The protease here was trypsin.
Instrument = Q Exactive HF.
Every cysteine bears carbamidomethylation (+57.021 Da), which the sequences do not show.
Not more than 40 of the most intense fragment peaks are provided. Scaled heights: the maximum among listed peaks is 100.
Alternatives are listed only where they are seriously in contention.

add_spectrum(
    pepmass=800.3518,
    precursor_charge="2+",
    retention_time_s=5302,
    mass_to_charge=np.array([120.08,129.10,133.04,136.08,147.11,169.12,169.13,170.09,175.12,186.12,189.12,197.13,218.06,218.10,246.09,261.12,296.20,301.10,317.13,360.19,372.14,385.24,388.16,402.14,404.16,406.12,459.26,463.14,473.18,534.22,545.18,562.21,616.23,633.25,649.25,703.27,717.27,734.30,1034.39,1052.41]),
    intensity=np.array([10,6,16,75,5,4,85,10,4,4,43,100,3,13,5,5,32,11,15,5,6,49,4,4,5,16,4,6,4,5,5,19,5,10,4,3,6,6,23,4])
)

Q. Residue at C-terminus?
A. Alanine (A).

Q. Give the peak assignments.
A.
y2 +VA 189.12
y4 +PV 385.24
b2 +NM 246.09
b3 +C 406.12
b4 +G 463.14
b5 +V 562.21
b6 +A 633.25
b7 +T 734.30
b5-NH3 545.18
b6-NH3 616.23
b7-NH3 717.27
b10-H2O 1034.39
a2 218.10
a5 534.22
int PV-CO 169.13
int PV 197.13
int CG 218.06
int YP 261.12
int PVV 296.20
int CGV 317.13
int YPV 360.19
int ATCA 404.16
int YPVV 459.26
immonium C(cam) 133.04
immonium Y 136.08

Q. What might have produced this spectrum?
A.
- NMCGVATCASYPVVA - confident, 99%